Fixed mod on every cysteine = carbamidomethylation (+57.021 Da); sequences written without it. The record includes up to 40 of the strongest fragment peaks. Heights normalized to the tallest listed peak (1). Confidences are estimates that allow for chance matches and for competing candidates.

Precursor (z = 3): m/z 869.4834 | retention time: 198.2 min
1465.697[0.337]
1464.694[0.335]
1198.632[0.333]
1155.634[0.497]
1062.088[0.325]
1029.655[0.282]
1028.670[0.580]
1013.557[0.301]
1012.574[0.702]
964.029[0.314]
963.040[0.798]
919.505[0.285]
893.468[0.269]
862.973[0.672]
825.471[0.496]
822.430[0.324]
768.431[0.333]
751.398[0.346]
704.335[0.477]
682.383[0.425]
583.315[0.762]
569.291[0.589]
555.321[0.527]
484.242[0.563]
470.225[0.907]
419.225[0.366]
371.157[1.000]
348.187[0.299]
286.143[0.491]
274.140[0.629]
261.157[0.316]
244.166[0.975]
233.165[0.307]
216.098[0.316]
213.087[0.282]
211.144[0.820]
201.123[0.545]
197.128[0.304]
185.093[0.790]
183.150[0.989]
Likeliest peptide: LPSGEVVSIGQLASLAQRPVANAGGSK
Posterior probability: 0.90
Formula: C112H192N34O37 | Bonds covered: 9 of 26 | Source protein: Helicase SRCAP (SRCAP, Q6ZRS2) | Species: Homo sapiens | Stretches of unproven order: L1-P2, S3-E5, G10-L15, A16-N22, G24-K27
Interpreted peaks: int(PSGE) = 371.157 | a2 = 183.150 | int(PSGEV) = 470.225 | b2 = 211.144 | y20++ = 963.040 | int(PS) = 185.093 | b6 = 583.315 | y21++ = 1012.574 | y18++ = 862.973 | y3-NH3 = 274.140 | int(PSGEVV) = 569.291 | b5 = 484.242 | int(SI) = 201.123 | y12 = 1155.634 | y17-H2O++ = 825.471 | b7 = 682.383 | y5 = 419.225 | b8-H2O = 751.398 | y25++ = 1198.632 | y22++ = 1062.088 | int(PV) = 197.128 | y4 = 348.187 | y19++ = 919.505

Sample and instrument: The sample was obtained from Homo sapiens. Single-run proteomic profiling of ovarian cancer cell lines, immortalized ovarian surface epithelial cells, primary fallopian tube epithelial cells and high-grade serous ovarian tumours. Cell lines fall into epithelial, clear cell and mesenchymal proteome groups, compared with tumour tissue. Recorded for this sample: material: cell line; strain: OVCAR3. Protease: trypsin. Frag. method: HCD.